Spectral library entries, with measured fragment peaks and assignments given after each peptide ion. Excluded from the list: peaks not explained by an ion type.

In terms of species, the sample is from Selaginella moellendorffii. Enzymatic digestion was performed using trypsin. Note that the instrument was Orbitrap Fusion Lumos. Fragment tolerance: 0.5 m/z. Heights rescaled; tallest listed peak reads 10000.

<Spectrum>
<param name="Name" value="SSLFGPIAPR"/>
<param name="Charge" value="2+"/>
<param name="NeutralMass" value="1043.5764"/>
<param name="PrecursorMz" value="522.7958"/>
<mz_array>270.2 272.3 288.2 343.3 407.4 435.3 436.1 456.2 474.3 475.3 492.4 493.4 514.2 553.5 554.4 610.5 611.5 702.6 703.6 755.5 756.6 757.6 758.6 773.6</mz_array>
<intensity_array>2036 1267 1399 1228 1702 3665 5019 1631 1891 321 3129 782 4995 6198 2347 10000 2979 1187 412 874 499 7576 3448 1727</intensity_array>
<label>"b3-H2O" "y2" "b3" "y3" "a4" "b4" "y8++" "y4" "b5-H2O" "b5-H2O 13C" "b5" "b5 13C" "parent-H2O++" "y5" "y5 13C" "y6" "y6 13C" "b7" "b7 13C" "b8-H2O" "b8-H2O 13C" "y7" "y7 13C" "b8"</label>
</Spectrum>
Match confidence: 99%

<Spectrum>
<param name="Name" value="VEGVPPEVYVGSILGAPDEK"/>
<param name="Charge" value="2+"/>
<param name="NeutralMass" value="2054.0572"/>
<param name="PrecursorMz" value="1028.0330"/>
<mz_array>488.5 836.3 970.9 986.8 987.9 1249.0 1249.9 1330.2 1440.1 1568.2 1574.2 1671.2 1672.2</mz_array>
<intensity_array>229 10000 254 404 316 320 156 218 202 300 205 1636 701</intensity_array>
<label>"y4" "y16++" "b9" "y10" "y10 13C" "y12" "y12 13C" "y13-H2O" "b14" "b16" "y15" "y16" "y16 13C"</label>
</Spectrum>
Match confidence: 95%